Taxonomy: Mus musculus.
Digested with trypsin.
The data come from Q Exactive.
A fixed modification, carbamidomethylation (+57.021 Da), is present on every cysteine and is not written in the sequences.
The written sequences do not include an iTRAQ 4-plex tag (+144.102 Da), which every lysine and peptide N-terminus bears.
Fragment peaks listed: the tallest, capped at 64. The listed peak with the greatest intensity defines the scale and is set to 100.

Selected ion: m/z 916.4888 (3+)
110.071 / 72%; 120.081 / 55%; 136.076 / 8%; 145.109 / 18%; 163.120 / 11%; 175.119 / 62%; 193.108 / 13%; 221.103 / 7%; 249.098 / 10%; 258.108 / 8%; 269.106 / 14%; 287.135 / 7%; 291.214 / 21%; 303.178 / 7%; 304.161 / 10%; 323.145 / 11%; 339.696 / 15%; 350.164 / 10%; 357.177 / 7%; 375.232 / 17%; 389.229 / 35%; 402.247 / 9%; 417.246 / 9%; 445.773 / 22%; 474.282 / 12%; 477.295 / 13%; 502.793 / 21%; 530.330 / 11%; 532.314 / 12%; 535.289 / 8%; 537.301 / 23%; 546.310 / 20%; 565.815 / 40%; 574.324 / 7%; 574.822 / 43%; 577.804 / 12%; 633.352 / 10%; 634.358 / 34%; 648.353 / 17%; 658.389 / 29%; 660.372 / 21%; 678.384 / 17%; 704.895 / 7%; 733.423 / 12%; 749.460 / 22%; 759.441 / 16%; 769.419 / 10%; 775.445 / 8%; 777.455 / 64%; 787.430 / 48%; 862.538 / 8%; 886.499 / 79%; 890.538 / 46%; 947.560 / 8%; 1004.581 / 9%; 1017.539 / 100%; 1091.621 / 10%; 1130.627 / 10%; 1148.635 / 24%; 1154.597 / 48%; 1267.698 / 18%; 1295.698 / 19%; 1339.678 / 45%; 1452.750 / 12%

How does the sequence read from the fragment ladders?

Precursor neutral mass is 2746.445 Da (m/z 916.4888, charge state 3+).

The y series goes from the C-terminus, and its starting value is water plus a proton (19.018):
y1 175.119: +156.101 = R
y2 304.161: +129.042 = E
y3 417.246: +113.085 = L/I
y4 530.330: +113.084 = L/I
y5 658.389: +128.059 = Q
y6 787.430: +129.041 = E
y7 886.499: +99.069 = V
y8 1017.539: +131.040 = M
y9 1154.597: +137.058 = H
y11 1339.678: +185.081 = possibly A + N, or G + Q
y12 1452.750: +113.072 = L/I
Gap between the last y ion and the whole peptide (MH+): 1294.70 = unidentified residues

Start at 1.007 (a proton) and follow the b series from the N-terminus:
b 678.384: +677.377 = unidentified residues
b 777.455: +99.071 = V
b 890.538: +113.083 = L/I
b 947.560: +57.022 = G
b 1004.581: +57.021 = G
b 1091.621: +87.040 = S
b 1148.635: +57.014 = G
b 1295.698: +147.063 = F

That gives [gap 677.377]VLGGSGFL[gap 185.081]HMVEQLLER; these steps do not settle the rest. Any L could be I.

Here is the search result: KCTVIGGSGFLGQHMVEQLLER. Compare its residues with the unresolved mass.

Gap 677.377 -> [iTRAQ4plex]-K[iTRAQ4plex]C[Carbamidomethyl]T (677.377)
Gap 185.081 -> GQ (185.080)
Whole peptide: calculated 2746.450 Da, measured 2746.445.

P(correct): 0.99
Ion assignments:
| m/z | ion |
|---|---|
| 175.119 | y1 |
| 304.161 | y2 |
| 417.246 | y3 |
| 530.330 | y4 |
| 658.389 | y5 |
| 787.430 | y6 |
| 886.499 | y7 |
| 1017.539 | y8 |
| 1154.597 | y9 |
| 577.804 | y9(2+) |
| 1339.678 | y11 |
| 1452.750 | y12 |
| 678.384 | b3 |
| 339.696 | b3(2+) |
| 777.455 | b4 |
| 389.229 | b4(2+) |
| 890.538 | b5 |
| 445.773 | b5(2+) |
| 947.560 | b6 |
| 474.282 | b6(2+) |
| 1004.581 | b7 |
| 502.793 | b7(2+) |
| 1091.621 | b8 |
| 546.310 | b8(2+) |
| 1148.635 | b9 |
| 574.822 | b9(2+) |
| 1295.698 | b10 |
| 648.353 | b10(2+) |
| 704.895 | b11(2+) |
| 287.135 | y2-NH3 |
| 769.419 | y6-H2O |
| 660.372 | b3-H2O |
| 759.441 | b4-H2O |
| 537.301 | b8-H2O(2+) |
| 1130.627 | b9-H2O |
| 565.815 | b9-H2O(2+) |
| 749.460 | a4 |
| 862.538 | a5 |
| 258.108 | internal EQ |
| 269.106 | internal HM |
| 323.145 | internal GQH |
| 357.177 | internal VEQ |
| 110.071 | H immonium |
| 120.081 | F immonium |
| 145.109 | intact tag |